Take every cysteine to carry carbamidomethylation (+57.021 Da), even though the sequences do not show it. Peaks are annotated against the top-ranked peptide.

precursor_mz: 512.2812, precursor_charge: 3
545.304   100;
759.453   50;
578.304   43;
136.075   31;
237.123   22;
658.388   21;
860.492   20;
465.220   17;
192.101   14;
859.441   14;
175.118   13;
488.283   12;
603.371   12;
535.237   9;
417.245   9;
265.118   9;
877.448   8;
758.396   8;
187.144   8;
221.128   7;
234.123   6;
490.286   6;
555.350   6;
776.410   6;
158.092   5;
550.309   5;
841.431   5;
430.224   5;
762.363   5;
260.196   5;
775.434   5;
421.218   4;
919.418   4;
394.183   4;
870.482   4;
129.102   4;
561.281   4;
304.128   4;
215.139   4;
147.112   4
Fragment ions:
  545.304 y5
  578.304 b6
  658.388 y6
  465.220 b5
  859.441 b9-H2O
  175.118 y1
  488.283 y4
  417.245 y3
  877.448 b9
  758.396 b8-H2O
  187.144 int TL-CO
  776.410 b8
  158.092 a2
  550.309 a6
  430.224 b9-H2O++
  394.183 b4
  561.281 b6-NH3
  215.139 int TL
Ranking:
  NAAHALPTTLGALER, probability 0.99
Elemental formula: C66H111N21O21 | Error: -3.0 ppm | Explained intensity: 55% | Bond coverage: 9 of 14 | From protein: Procollagen galactosyltransferase 1 (COLGALT1, Q8NBJ5) | Organism: Homo sapiens | Neutral mass: 1533.822 Da | Residues whose order the peaks leave open: N1-H4, P7-T8, L13-E14

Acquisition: The sample was obtained from Homo sapiens. Recorded for this sample: material: retinal pigment epithelium, organelle-enriched fraction; clinical group: no AMD (Minnesota Grading System stage 1). Proteins were cut into peptides with trypsin. MS/MS acquired on Orbitrap Fusion Lumos.